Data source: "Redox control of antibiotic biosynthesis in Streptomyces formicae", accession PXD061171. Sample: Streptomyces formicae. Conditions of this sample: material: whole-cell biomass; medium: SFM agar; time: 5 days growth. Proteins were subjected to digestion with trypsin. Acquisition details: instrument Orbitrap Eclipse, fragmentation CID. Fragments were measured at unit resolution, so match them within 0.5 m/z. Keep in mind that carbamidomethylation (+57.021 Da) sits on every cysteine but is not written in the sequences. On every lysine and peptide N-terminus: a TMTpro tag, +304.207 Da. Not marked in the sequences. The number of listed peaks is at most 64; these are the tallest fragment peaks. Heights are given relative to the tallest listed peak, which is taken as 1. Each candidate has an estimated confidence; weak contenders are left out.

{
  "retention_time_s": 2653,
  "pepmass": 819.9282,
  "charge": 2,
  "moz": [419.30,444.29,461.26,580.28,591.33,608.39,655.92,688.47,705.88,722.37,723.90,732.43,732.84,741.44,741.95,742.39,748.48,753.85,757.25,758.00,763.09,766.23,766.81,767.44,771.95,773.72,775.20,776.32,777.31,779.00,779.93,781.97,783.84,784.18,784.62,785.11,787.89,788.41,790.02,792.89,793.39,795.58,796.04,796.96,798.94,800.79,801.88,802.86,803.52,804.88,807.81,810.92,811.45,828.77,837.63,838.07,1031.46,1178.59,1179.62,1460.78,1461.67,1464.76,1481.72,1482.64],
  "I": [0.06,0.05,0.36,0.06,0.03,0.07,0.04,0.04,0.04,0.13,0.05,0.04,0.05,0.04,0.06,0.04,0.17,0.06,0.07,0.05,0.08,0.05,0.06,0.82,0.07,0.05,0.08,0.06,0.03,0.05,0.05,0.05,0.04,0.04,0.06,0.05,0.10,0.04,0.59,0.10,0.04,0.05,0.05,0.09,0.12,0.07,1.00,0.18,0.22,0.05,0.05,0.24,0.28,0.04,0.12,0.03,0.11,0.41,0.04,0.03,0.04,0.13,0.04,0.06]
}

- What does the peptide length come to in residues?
  It contains 13 residues.

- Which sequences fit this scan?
    RFPDASAEGASAR, 98%

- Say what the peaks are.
  1178.59 [y12] | 461.26 [y5] | 810.92 [prec-H2O 2+] | 803.52 [b4-NH3] | 748.48 [y8] | 1464.76 [b12] | 1031.46 [y11] | 608.39 [b2] | 444.29 [y5-NH3] | 688.47 [b3-NH3] | 1179.62 [y12 13C] | 591.33 [b2-NH3]

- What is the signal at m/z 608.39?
  m/z 608.39 = b2; the first 2 residues (RF), charge 1+.